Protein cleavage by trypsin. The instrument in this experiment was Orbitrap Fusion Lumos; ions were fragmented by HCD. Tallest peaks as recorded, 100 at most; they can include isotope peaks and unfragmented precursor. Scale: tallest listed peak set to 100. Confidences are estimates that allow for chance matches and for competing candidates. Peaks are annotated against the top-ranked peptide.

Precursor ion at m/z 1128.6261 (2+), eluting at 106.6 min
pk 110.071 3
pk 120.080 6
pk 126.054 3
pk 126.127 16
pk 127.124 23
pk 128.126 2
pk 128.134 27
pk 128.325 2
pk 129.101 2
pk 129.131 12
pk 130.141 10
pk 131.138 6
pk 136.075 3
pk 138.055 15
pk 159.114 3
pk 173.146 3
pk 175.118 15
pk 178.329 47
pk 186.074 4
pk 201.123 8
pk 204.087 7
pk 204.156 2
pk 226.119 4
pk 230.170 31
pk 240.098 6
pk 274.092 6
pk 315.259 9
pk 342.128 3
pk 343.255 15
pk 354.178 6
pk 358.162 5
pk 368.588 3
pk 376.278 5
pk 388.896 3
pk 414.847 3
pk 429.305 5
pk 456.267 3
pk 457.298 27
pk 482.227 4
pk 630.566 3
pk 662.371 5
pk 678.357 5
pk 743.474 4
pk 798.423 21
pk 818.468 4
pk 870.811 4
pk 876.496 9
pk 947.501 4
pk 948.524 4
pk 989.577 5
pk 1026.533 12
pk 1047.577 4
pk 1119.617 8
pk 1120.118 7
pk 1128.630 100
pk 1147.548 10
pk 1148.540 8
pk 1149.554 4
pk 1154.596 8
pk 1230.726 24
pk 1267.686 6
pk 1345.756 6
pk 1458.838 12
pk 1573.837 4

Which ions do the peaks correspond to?
y1 at 175.118; y6 at 662.371; y8 at 876.496; y9 at 989.577; y11 at 1230.726; y12 at 1345.756; y13 at 1458.838; b1 at 343.255; b2 at 457.298; b5 at 798.423; b7 at 1026.533; b8 at 1154.596; b9 at 1267.686; a1 at 315.259; a2 at 429.305; precursor-H2O++ at 1119.617; precursor++ at 1128.630; internal IS at 201.123; internal PED at 342.128; internal EDI at 358.162; whole tag at 230.170; reporter ion at 126.127; reporter ion at 127.124; reporter ion at 128.126; reporter ion at 128.134; reporter ion at 129.131; reporter ion at 130.141; reporter ion at 131.138; precursor-H2O++ 13C at 1120.118

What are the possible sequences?
[TMT6plex]-LNPEDIDQLITISGMVIR (99%)

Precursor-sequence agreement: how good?
The error is -1.0 ppm relative to the theoretical m/z of 1128.6272.

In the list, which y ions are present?
y1, y6, y8, y9, y11, y12 and y13.